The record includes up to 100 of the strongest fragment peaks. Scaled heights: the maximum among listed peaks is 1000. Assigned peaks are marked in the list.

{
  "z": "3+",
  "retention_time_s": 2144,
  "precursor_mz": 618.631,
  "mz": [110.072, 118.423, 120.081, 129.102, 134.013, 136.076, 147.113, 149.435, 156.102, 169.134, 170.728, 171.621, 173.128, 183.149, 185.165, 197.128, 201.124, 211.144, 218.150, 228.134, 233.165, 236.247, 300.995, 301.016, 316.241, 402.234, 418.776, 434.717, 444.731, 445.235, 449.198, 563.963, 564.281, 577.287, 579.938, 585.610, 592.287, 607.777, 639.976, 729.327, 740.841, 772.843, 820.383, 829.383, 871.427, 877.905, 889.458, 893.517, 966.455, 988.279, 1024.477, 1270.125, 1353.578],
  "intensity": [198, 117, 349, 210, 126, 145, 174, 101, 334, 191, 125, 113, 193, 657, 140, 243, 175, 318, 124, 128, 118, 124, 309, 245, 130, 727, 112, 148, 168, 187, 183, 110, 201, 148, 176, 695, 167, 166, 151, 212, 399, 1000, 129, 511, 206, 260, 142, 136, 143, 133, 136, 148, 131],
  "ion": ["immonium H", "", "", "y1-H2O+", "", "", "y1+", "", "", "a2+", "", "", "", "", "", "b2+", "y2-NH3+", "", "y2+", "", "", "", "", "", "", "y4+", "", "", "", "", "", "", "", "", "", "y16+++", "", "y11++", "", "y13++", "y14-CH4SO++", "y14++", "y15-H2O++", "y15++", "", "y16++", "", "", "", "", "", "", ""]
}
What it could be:
1) VPISGWHGDNM(ox)LEPSAK (confident)
Molecular formula: C81H124N22O26S
Theoretical neutral mass: 1852.8778 Da
Intensity explained: 45%
Backbone bonds with an ion: 8 of 16
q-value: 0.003
Peptide ends: one end was not made by the enzyme
Stretches of unproven order: G5-W6, H7-E13, P14-S15

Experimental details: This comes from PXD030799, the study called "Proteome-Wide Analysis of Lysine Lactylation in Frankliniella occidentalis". Sampled organism(s): Frankliniella sp. BIOUG14947-G11. Conditions of this sample: material: whole insect; extract: anti-lactyllysine immunoaffinity enrichment. The proteins were cleaved with trypsin. The instrument was Q Exactive HF, and the fragmentation method was HCD.